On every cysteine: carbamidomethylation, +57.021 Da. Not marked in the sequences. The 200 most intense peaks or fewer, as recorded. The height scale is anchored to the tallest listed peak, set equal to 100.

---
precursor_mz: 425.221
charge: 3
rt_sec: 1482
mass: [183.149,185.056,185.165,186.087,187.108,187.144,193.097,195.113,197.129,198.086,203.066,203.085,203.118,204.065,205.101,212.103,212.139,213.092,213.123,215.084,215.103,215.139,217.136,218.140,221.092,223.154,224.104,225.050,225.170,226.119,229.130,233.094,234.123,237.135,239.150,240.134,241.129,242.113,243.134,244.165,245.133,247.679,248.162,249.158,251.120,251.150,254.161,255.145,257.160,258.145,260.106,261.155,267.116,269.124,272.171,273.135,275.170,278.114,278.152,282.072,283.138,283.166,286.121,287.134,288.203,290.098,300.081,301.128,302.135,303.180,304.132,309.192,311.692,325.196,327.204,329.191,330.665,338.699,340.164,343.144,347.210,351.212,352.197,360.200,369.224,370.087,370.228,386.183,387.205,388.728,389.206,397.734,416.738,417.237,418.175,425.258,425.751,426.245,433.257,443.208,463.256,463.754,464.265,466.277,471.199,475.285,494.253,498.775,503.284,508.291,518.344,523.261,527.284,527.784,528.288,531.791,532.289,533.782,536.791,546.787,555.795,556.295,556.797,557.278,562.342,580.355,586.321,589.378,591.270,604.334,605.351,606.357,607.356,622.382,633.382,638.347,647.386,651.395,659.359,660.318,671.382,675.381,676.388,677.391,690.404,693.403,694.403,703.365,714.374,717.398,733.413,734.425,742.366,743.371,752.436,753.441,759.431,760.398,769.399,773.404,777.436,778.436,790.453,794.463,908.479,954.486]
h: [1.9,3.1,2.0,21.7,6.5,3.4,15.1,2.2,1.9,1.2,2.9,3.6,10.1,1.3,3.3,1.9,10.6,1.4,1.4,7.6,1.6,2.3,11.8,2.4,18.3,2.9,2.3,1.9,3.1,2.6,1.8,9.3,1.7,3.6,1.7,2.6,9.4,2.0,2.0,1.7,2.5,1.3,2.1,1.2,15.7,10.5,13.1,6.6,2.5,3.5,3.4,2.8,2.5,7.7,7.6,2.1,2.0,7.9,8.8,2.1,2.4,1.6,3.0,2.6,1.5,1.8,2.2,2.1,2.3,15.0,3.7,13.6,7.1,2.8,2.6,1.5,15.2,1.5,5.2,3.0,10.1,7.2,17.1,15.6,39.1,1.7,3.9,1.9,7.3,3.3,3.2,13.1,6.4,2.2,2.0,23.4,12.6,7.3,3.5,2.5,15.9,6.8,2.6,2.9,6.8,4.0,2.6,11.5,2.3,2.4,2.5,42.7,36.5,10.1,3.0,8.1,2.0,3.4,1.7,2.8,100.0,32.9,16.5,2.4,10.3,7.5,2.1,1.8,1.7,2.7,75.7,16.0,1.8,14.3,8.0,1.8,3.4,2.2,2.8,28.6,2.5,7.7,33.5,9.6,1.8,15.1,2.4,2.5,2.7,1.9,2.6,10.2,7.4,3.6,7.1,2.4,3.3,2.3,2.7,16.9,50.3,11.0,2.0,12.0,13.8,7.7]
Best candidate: YGGAMTAPRPPR
Reliability: near certain
Molecular formula: C55H88N18O15S
Calculated monoisotopic mass: 1272.6397 Da
Intensity explained: 56%
Backbone bonds with an ion: 9 of 11
Species: Leishmania mexicana
Observed mass: 1272.641 Da
Order taken from the database: P8-R9, P11-R12
Annotated peaks:
272.17  y2
369.22  y3
622.38  y5
311.69  y5(2+)
347.21  y6(2+)
794.46  y7
397.73  y7(2+)
463.26  y8(2+)
498.78  y9(2+)
527.28  y10(2+)
555.80  y11(2+)
221.09  b2
278.11  b3
254.16  y2-18
255.15  y2-17
351.21  y3-18
352.20  y3-17
605.35  y5-17
303.18  y5-17(2+)
676.39  y6-17
338.70  y6-17(2+)
777.44  y7-17
388.73  y7-18(2+)
908.48  y8-17
546.79  y11-18(2+)
260.11  b3-18
193.10  a2
186.09  int. GGA
195.11  int. PP
203.09  int. AM
205.10  int. MT-28
215.08  int. MT-18
233.09  int. MT
286.12  int. AMT-18
304.13  int. AMT
325.20  int. APR
426.25  int. TAPR
370.23  y3 13C
463.75  y8(2+) 13C
527.78  y10(2+) 13C
528.29  y10(2+) 13C2
556.30  y11(2+) 13C
556.80  y11(2+) 13C2
606.36  y5-17 13C
607.36  y5-17 13C2
677.39  y6-17 13C
778.44  y7-17 13C

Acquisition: The origin of the sample is Leishmania mexicana MHOM/GT/2001/U1103. Sample conditions: strain: MHOM/GT/2001/U1103 Cas9 T7; material: flagellar skeletons (axonemes) of promastigotes; genotype: parental (Cas9 T7); extract: detergent- and salt-insoluble flagellar skeleton fraction. Proteolysis: trypsin. The spectra come from Q Exactive, and fragmentation was by HCD.